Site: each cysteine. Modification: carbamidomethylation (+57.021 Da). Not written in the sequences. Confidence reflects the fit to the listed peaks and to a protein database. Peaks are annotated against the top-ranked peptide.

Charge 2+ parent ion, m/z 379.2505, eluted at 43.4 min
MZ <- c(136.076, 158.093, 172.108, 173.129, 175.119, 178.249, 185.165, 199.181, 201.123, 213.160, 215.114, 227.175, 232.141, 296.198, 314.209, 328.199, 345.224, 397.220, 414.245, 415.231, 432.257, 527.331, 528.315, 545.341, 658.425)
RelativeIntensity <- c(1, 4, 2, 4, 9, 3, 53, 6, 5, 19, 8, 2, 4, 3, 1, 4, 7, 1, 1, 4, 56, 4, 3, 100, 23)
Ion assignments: 175.119 y1 +R, 232.141 y2 +G, 345.224 y3 +I, 432.257 y4 +S, 545.341 y5 +I, 658.425 y6 +L, 213.160 b2 +VL, 158.093 y1-17, 215.114 y2-17, 328.199 y3-17, 414.245 y4-18, 415.231 y4-17, 527.331 y5-18, 528.315 y5-17, 185.165 a2, 173.129 int(IS-28), 199.181 int(LI-28), 201.123 int(IS), 227.175 int(LI), 296.198 int(LIS-18), 314.209 int(LIS)
Top hit: VLISIGR
Match confidence: 0.99
Mods: none | Chemical formula: C34H64N10O9 | Explained intensity: 98% | Bond coverage: 6 of 6

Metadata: Sample species: Moorella thermoacetica ATCC 39073. Recorded for this sample: strain: ATCC 39073. Proteolytic enzyme: trypsin. MS instrument: Orbitrap Fusion Lumos | fragmentation: HCD.